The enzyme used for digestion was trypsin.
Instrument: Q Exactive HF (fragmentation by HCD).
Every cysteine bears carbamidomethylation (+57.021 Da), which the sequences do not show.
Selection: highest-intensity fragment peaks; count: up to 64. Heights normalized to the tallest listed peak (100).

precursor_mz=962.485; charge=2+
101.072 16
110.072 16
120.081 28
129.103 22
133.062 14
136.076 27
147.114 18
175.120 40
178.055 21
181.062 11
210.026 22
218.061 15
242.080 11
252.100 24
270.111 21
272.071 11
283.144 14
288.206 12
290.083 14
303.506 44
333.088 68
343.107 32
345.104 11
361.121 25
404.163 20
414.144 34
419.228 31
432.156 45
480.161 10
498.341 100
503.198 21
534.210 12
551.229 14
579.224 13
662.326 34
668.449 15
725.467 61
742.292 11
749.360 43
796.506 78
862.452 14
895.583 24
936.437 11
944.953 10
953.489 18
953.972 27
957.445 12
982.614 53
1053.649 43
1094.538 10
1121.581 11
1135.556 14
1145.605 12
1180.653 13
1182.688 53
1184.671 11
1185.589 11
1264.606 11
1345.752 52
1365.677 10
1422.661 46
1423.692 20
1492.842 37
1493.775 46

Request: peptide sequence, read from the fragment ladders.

Precursor neutral mass is 1922.955 Da (m/z 962.485, charge state 2+).

y ions in order from the C-terminus, measured from water plus a proton (19.018):
y1 175.120: +156.102 = R
y2 288.206: +113.086 = L/I
y4 498.341: +210.135 = a gap consistent with L/I + P
y6 668.449: +170.108 = a gap consistent with A + V, or G + L/I
y7 725.467: +57.018 = G
y8 796.506: +71.039 = A
y9 895.583: +99.077 = V
y10 982.614: +87.031 = S
y11 1053.649: +71.035 = A
y12 1182.688: +129.039 = E
y13 1345.752: +163.064 = Y
Beyond the last y ion, up to the whole peptide (MH+): 578.21 = an unassigned stretch

b series from the N-terminal end, starting value H+ (1.007):
b2 218.061: +217.054 = a gap consistent with C(+57.02) + G
b3 333.088: +115.027 = D
b4 432.156: +99.068 = V
b5 579.224: +147.068 = F
b6 742.292: +163.068 = Y

From these steps alone: [gap 217.054]DVFYEASVAG[gap 170.108][gap 210.135]LR. Leu and Ile weigh the same, so both are written L.

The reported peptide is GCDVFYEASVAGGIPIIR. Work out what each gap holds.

GC(+57.02) weighs 217.052, for the gap of 217.054.
GI weighs 170.106, for the gap of 170.108.
PI weighs 210.137, for the gap of 210.135.
Its calculated mass is 1922.956 Da, and the precursor gives 1922.955.

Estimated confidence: high
Interpreted peaks:
- 120.081: Imm-F
- 136.076: Imm-Y
- 175.120: y1
- 218.061: b2
- 288.206: y2
- 333.088: b3
- 404.163: a4
- 414.144: b4-H2O
- 432.156: b4
- 498.341: y4
- 551.229: a5
- 579.224: b5
- 668.449: y6
- 725.467: y7
- 742.292: b6
- 796.506: y8
- 895.583: y9
- 953.489: p-H2O++
- 953.972: p-NH3++
- 982.614: y10
- 1053.649: y11
- 1182.688: y12
- 1345.752: y13
- 1492.842: y14